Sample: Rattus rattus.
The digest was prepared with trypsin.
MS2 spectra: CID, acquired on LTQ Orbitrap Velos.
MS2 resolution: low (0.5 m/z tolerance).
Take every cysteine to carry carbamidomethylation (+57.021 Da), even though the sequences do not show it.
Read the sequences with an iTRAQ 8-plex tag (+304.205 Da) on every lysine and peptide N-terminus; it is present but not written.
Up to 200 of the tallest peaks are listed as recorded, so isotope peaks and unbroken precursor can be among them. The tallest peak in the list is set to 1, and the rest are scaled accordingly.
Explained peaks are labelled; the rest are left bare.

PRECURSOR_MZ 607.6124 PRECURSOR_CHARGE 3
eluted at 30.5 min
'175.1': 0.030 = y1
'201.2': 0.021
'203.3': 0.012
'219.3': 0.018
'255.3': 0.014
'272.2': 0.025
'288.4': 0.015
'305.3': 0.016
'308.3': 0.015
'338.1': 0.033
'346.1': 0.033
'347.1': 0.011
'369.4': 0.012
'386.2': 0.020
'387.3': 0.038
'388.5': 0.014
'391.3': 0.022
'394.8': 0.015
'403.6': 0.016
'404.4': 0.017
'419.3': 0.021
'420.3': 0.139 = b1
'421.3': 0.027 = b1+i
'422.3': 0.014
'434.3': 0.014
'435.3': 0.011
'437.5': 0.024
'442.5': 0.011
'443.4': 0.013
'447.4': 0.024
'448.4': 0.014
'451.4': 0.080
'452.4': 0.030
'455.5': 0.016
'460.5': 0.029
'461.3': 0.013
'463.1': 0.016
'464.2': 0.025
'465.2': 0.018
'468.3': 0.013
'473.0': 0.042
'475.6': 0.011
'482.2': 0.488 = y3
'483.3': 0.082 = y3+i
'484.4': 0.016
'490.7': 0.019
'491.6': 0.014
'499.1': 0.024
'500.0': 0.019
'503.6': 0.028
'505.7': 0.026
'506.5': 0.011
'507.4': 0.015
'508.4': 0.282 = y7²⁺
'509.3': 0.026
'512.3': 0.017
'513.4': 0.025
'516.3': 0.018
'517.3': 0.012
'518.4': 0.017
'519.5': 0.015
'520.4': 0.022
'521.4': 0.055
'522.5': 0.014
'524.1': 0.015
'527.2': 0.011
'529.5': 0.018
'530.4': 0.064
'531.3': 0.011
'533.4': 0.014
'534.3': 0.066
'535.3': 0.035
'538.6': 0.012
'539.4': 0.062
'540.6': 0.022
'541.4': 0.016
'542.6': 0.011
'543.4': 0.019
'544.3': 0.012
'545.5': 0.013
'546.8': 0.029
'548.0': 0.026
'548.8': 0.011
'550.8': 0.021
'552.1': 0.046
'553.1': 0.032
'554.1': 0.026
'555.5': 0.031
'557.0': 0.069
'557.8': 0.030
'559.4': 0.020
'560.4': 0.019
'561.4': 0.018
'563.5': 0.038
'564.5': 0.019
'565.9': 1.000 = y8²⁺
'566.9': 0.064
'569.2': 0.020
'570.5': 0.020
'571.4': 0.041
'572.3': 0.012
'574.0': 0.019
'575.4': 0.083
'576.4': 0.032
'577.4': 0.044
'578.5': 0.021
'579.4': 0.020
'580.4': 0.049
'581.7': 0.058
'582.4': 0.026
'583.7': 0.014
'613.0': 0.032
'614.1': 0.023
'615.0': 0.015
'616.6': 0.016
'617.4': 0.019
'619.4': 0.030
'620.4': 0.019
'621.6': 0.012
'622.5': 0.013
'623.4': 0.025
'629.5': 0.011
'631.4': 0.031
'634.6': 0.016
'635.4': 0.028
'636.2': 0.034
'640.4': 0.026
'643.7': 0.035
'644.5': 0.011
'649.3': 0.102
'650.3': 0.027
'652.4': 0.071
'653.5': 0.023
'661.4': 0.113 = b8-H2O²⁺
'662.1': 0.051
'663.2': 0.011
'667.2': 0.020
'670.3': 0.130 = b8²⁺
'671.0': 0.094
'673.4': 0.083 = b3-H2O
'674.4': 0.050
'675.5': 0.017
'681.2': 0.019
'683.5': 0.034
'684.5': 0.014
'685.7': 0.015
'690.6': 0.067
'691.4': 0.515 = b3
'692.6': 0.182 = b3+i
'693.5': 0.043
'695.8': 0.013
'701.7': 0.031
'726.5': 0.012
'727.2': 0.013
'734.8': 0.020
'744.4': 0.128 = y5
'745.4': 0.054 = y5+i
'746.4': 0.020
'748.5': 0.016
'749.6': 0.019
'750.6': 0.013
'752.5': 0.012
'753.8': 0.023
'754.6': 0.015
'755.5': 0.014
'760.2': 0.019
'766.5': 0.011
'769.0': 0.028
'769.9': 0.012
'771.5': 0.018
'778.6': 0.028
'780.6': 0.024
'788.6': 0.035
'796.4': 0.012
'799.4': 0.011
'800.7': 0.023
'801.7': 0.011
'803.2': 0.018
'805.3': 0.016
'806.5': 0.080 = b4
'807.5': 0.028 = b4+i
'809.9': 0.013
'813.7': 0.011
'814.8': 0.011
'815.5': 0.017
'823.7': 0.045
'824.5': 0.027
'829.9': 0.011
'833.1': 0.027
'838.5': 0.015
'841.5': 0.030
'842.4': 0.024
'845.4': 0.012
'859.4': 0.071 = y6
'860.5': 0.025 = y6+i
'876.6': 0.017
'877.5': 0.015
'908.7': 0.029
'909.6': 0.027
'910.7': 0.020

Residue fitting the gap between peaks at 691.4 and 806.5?
The two peaks differ by 115.1; this matches aspartate (D), residue mass 115.0.

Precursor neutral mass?
1819.815 Da, the result of (m/z minus 1.00728) times 3.

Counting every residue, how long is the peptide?
11 residues.

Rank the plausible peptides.
DRDDRDFDFCR (confidence 99%)

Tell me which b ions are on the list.
b1, b3, b4 and b8.

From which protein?
SR-related and CTD-associated factor 8 (Scaf8, Q63623, Rattus norvegicus), residues 1158 to 1168; it is shared, with other genes numbering 1.

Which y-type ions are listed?
y1, y3, y5, y6, y7 and y8.

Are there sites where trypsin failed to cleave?
Yes, 2: after R2 and R5.